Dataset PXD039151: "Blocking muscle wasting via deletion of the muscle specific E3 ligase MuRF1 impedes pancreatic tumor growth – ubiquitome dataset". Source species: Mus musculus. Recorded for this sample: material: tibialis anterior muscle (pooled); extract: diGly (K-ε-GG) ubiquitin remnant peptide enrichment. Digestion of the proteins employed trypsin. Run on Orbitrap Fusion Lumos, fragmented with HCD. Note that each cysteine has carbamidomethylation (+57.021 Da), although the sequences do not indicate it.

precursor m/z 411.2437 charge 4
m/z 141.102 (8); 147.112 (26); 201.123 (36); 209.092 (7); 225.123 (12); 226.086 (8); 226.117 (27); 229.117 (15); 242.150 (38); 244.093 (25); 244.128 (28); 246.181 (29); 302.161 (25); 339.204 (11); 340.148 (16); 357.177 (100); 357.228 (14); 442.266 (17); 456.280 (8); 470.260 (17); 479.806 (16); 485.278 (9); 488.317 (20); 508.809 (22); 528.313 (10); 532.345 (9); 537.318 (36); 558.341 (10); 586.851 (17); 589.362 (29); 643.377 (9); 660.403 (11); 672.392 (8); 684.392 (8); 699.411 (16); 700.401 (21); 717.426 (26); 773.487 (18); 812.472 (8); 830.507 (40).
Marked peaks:
* 147.112 = y1 +K
* 246.181 = y2 +V
* 488.317 = y3 +K(gg)
* 589.362 = y4 +T
* 717.426 = y5 +Q
* 830.507 = y6 +L
* 479.806 = y7^2 +K
* 537.318 = y8^2 +D
* 586.851 = y9^2 +V
* 242.150 = b2 +LQ
* 357.177 = b3 +D
* 470.260 = b4 +L
* 699.411 = y5-H2O
* 700.401 = y5-NH3
* 528.313 = y8-H2O^2
* 225.123 = b2-NH3
* 340.148 = b3-NH3
* 442.266 = a4
* 201.123 = int. DL-CO
* 229.117 = int. DL
* 244.093 = int. QD
* 244.128 = int. DK
* 456.280 = int. LVDK
Possible peptides: {"LQDLVDKLQTK(gg)VK": "high"}
Modified residues: a diglycine remnant of ubiquitin on K11 | Molecular formula: C72H128N20O23 | Calculated mass: 1640.9461 Da | Error: -0.3 ppm | Cleavages seen: 11 of 12 | Precursor neutral mass: 1640.946 Da | Order taken from the database: L1-Q2